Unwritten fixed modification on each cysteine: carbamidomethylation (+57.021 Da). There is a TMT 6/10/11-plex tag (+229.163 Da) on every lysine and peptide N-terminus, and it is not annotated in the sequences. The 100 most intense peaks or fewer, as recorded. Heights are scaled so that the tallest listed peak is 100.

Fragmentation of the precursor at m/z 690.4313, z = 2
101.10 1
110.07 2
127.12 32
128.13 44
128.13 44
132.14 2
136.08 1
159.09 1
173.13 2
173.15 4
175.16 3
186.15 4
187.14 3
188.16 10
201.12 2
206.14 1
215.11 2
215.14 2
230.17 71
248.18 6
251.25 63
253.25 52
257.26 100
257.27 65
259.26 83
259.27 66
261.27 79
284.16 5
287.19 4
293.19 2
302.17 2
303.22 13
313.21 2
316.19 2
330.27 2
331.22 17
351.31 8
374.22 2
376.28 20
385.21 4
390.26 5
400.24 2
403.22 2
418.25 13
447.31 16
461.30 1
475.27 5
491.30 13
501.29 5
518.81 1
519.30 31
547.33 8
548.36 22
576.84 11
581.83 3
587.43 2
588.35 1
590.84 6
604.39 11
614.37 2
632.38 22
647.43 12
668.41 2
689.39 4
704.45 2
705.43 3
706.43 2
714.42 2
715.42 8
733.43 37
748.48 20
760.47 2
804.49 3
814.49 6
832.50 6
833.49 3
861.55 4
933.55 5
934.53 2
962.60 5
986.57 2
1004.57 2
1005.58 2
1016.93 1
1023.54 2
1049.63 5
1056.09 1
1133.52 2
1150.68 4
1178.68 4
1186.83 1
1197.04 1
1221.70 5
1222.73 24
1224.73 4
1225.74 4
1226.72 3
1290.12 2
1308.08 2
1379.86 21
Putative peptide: STTITLSAK (0.60); or TSTTILSAK (0.10)
Observed mass: 1378.848 Da
Peak annotations (best match): 127.12 [tag reporter], 128.13 [tag reporter], 128.13 [tag reporter], 230.17 [intact tag], 284.16 [internal TLS-H2O], 302.17 [internal TLS], 316.19 [internal TTI], 376.28 [y1], 390.26 [a2], 400.24 [b2-H2O], 418.25 [b2], 447.31 [y2], 491.30 [a3], 501.29 [b3-H2O], 519.30 [b3], 604.39 [a4], 614.37 [b4-H2O], 632.38 [b4], 647.43 [y4], 715.42 [b5-H2O], 733.43 [b5], 748.48 [y5], 861.55 [y6], 933.55 [b7], 962.60 [y7], 986.57 [b8-H2O], 1379.86 [parent]

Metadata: Sample from Mytilus galloprovincialis. Recorded for this sample: material: oocytes; multiplexed conditions: seawater control, DMSO 1.5 M, ethylene glycol 1.5 M, each cryoprotectant with flash freezing or monitored slow freezing; fraction: 6. Proteolysis was carried out with trypsin. The mass spectrometer was LTQ Orbitrap Elite.